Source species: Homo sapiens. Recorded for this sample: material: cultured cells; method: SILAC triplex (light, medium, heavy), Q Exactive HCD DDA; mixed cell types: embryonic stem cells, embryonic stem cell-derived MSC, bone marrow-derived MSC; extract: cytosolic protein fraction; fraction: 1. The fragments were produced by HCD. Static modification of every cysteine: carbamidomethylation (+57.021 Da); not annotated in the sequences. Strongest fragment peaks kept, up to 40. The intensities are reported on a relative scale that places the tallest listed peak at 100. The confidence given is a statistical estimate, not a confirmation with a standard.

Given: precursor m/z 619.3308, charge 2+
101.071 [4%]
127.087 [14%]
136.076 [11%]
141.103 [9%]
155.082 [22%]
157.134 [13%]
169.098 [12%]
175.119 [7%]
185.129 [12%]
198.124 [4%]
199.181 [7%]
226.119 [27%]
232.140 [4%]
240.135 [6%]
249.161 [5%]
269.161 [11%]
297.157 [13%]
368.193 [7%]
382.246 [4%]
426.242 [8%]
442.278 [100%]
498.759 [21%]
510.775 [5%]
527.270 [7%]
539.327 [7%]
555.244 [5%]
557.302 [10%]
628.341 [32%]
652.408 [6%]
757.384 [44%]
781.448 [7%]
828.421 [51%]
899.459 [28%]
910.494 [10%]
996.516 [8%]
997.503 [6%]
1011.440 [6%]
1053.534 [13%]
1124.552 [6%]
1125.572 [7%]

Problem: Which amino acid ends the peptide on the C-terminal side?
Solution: R, arginine.

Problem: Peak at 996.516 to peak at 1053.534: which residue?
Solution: Observed 57.018, residue mass 57.021, matched to glycine (G).

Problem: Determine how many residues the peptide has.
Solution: 13 residues.

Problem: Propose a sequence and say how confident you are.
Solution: LAGPAAEADPLGR, 99%

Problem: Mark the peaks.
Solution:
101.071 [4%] [unassigned]
127.087 [14%] [internal GP-CO]
136.076 [11%] [unassigned]
141.103 [9%] [internal PA-CO]
155.082 [22%] [internal GP]
157.134 [13%] [a2]
169.098 [12%] [internal PA]
175.119 [7%] [y1]
185.129 [12%] [b2]
198.124 [4%] [unassigned]
199.181 [7%] [unassigned]
226.119 [27%] [internal AGP]
232.140 [4%] [y2]
240.135 [6%] [internal PAA]
249.161 [5%] [unassigned]
269.161 [11%] [unassigned]
297.157 [13%] [internal AGPA]
368.193 [7%] [unassigned]
382.246 [4%] [unassigned]
426.242 [8%] [unassigned]
442.278 [100%] [y4]
498.759 [21%] [y10^2]
510.775 [5%] [unassigned]
527.270 [7%] [y11^2]
539.327 [7%] [unassigned]
555.244 [5%] [internal PAAEAD]
557.302 [10%] [y5]
628.341 [32%] [y6]
652.408 [6%] [unassigned]
757.384 [44%] [y7]
781.448 [7%] [unassigned]
828.421 [51%] [y8]
899.459 [28%] [y9]
910.494 [10%] [unassigned]
996.516 [8%] [y10]
997.503 [6%] [unassigned]
1011.440 [6%] [unassigned]
1053.534 [13%] [y11]
1124.552 [6%] [unassigned]
1125.572 [7%] [unassigned]

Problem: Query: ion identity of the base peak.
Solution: m/z 442.278: y4, the last 4 residues (PLGR), charge 1+.

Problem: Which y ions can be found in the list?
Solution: y1, y2, y4, y5, y6, y7, y8, y9, y10 and y11.

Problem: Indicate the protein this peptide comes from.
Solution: E3 ubiquitin-protein ligase RNF114 (RNF114, Q9Y508), residues 14 to 26.

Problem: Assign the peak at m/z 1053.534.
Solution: The m/z 1053.534 peak is y11, meaning the last 11 residues (GPAAEADPLGR), charge 1+.